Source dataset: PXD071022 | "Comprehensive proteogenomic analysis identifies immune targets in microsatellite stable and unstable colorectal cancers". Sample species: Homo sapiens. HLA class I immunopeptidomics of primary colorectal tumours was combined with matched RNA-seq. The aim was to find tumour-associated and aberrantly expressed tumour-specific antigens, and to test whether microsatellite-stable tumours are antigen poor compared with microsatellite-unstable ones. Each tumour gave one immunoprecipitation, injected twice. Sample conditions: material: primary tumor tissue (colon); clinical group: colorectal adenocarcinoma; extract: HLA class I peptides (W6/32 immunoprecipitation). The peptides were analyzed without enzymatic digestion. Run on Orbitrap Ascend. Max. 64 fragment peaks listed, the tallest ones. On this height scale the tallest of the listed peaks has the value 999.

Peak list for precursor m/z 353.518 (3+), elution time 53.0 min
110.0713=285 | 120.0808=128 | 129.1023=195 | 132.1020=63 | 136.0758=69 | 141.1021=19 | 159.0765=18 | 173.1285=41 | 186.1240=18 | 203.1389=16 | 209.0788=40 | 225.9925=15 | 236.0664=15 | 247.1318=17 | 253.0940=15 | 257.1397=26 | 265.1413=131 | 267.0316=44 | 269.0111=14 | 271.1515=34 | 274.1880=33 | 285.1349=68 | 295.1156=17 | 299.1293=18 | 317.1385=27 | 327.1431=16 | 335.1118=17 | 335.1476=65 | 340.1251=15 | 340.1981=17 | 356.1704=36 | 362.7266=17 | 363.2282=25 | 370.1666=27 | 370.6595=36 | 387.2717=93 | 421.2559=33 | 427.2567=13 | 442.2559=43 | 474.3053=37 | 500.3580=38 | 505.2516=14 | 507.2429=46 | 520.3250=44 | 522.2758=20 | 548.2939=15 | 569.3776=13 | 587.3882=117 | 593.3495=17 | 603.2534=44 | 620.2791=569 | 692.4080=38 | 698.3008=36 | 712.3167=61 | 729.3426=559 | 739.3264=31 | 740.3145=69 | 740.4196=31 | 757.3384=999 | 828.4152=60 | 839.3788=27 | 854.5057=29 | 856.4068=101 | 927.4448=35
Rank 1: NRFSDHVAL, probability 99%
Monoisotopic mass: 1057.5305 Da | Share of listed intensity explained: 65% | Backbone bonds with an ion: 6 of 8 | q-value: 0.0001 | Source protein: ATP-dependent RNA helicase A (DHX9, Q08211) | Position in protein: 910-918 | Taxon: Homo sapiens
Labelled peaks: 110.07 = imm H | 120.08 = imm F | 132.10 = y1+ | 203.14 = y2+ | 253.09 = internal DH | 271.15 = b2+ | 340.13 = internal SDH | 370.17 = b6-H2O++ | 370.66 = b6-NH3++ | 421.26 = y4-H2O+ | 505.25 = b4+ | 603.25 = b5-NH3+ | 620.28 = b5+ | 729.34 = a6+ | 739.33 = b6-H2O+ | 740.31 = b6-NH3+ | 757.34 = b6+ | 828.42 = a7+ | 839.38 = b7-NH3+ | 856.41 = b7+ | 927.44 = b8+